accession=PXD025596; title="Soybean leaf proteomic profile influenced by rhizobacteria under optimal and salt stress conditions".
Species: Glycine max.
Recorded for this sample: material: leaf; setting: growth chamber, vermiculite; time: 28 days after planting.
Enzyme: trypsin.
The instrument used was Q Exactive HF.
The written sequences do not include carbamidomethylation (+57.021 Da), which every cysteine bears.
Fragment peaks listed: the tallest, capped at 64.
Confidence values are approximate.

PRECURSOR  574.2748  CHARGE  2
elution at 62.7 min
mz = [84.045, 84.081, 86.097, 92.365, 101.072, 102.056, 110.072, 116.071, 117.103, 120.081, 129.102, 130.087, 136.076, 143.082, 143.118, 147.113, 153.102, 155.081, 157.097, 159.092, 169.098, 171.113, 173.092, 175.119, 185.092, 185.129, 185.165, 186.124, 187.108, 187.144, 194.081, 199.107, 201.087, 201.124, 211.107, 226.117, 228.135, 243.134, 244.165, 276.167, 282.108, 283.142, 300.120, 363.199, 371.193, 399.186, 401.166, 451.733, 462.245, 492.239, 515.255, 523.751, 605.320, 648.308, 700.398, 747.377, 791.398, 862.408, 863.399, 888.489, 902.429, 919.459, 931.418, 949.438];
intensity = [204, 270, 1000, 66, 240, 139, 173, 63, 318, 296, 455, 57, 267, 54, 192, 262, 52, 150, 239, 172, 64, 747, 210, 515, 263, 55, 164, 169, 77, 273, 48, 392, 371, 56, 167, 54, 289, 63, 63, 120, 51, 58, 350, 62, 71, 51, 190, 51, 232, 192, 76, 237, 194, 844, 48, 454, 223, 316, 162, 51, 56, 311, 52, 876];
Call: TPSDVGEWTR - 99%
PTMs: none
Chemical formula: C49H74N14O18
Calculated mass: 1146.5306 Da
Mass error: +3.9 ppm
Explained intensity: 42%
Bond coverage: 8 of 9
Organism: Glycine max
Marked peaks:
175.119 → y1 +R
276.167 → y2 +T
462.245 → y3 +W
648.308 → y5 +GE
747.377 → y6 +V
862.408 → y7 +D
949.438 → y8 +S
523.751 → y9 2+ +P
199.107 → b2 +TP
401.166 → b4 +SD
931.418 → y8-H2O
171.113 → a2
282.108 → internal PSD-H2O
300.120 → internal PSD
399.186 → internal PSDV
84.045 → immonium E-H2O
102.056 → immonium E
159.092 → immonium W